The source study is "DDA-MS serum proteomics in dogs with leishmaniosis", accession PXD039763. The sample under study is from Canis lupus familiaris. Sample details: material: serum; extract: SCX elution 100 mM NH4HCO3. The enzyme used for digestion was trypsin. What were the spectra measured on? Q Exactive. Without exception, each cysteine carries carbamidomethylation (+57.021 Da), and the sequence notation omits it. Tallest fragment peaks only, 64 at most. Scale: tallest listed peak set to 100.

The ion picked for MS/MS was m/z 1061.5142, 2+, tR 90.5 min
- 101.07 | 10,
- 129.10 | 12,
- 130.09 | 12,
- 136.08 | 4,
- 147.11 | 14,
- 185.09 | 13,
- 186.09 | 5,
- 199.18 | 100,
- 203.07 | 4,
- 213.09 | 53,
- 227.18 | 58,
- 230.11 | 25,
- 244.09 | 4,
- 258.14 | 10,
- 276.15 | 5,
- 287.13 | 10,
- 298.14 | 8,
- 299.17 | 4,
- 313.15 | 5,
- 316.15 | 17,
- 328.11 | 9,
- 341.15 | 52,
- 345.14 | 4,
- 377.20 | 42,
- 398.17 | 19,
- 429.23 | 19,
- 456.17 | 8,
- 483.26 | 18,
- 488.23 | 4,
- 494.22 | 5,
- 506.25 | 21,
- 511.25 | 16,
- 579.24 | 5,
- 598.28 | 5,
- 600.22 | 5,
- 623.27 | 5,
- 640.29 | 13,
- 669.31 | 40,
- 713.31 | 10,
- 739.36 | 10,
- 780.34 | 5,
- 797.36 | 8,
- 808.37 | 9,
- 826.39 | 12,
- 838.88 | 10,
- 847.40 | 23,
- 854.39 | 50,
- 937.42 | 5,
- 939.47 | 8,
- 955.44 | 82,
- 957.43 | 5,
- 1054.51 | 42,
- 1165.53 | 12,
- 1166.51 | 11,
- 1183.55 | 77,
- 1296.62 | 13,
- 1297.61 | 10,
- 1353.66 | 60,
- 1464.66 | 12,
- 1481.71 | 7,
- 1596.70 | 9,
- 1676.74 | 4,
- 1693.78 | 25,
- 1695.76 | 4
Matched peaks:
147.11 → y_1
276.15 → y_2
377.20 → y_3
506.25 → y_4
669.31 → y_5
797.36 → y_6
854.39 → y_7
955.44 → y_8
1054.51 → y_9
1183.55 → y_10
1296.62 → y_11
1353.66 → y_12
1481.71 → y_13
1693.78 → y_15
847.40 → y_15²⁺
227.18 → b_2
429.23 → b_4
826.39 → b_8
939.47 → b_9
129.10 → y_1-H2O
130.09 → y_1-NH3
258.14 → y_2-H2O
488.23 → y_4-H2O
780.34 → y_6-NH3
937.42 → y_8-H2O
1165.53 → y_10-H2O
1166.51 → y_10-NH3
838.88 → y_15-NH3²⁺
199.18 → a_2
185.09 → int(DP-CO)
186.09 → int(QG)
203.07 → int(SD)
213.09 → int(DP)
244.09 → int(DQ)
287.13 → int(TGQ)
298.14 → int(LSD-H2O)
299.17 → int(QGI)
316.15 → int(LSD)
328.11 → int(DPD)
341.15 → int(PDQ)
398.17 → int(PDQG)
456.17 → int(DPDQ)
511.25 → int(PDQGI)
640.29 → int(PDQGIE)
101.07 → imm. Q
136.08 → imm. Y
Top hit: LLSDPDQGIEVTGQYETEK (near certain)
Monoisotopic mass: 2121.0114 Da | Precursor error: +1.2 ppm | Explained intensity: 87% | Bonds covered: 15 of 18 | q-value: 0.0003 | Protein's organism: Canis lupus | Observed mass: 2121.014 Da | Stretches of unproven order: S3-D4, P5-D6